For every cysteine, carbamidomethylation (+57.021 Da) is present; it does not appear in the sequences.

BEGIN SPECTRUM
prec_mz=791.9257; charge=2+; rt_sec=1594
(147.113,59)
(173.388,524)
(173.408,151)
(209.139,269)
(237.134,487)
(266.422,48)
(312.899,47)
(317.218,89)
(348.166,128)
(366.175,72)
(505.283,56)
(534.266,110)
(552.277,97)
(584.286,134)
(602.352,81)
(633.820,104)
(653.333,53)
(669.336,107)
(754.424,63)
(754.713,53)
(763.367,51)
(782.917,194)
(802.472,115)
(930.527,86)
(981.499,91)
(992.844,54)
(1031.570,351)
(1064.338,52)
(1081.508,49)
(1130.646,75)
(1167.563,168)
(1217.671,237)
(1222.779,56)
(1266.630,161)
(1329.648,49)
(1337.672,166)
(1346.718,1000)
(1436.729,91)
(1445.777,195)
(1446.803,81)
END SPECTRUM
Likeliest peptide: HVESVTQSLGEVAVK
How sure: firm
Modified residues: none
Elemental formula: C68H115N19O24
Calculated monoisotopic mass: 1581.8362 Da
Precursor error: +0.4 ppm
Intensity explained: 79%
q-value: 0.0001
Protein match: Chromosome partition protein Smc (smc1, A0A0D8FW87)
Taxon: Ferrimicrobium acidiphilum
Precursor neutral mass: 1581.837 Da
Order not fixed by the main ion series: S8-L9, G10-E11
Peak labels: 147.113 y1 +K, 317.218 y3 +AV, 602.352 y6 +GEV, 802.472 y8 +SL, 930.527 y9 +Q, 1031.570 y10 +T, 1130.646 y11 +V, 1217.671 y12 +S, 1346.718 y13 +E, 1445.777 y14 +V, 237.134 b2 +HV, 366.175 b3 +E, 552.277 b5 +SV, 653.333 b6 +T, 981.499 b9 +QSL, 1167.563 b11 +GE, 584.286 b11^2+, 1266.630 b12 +V, 633.820 b12^2+, 1337.672 b13 +A, 669.336 b13^2+, 1436.729 b14 +V, 348.166 b3-18, 534.266 b5-18, 763.367 b7-18, 209.139 a2, 782.917 prec-18^2+

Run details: Source organism: Ferrimicrobium acidiphilum DSM 19497. Experimental condition: run type: fraction series; strain: DSM 19497; material: cells; fraction: basic reverse phase fraction 08. Digestion of the proteins employed trypsin. Setup: Orbitrap Fusion, HCD.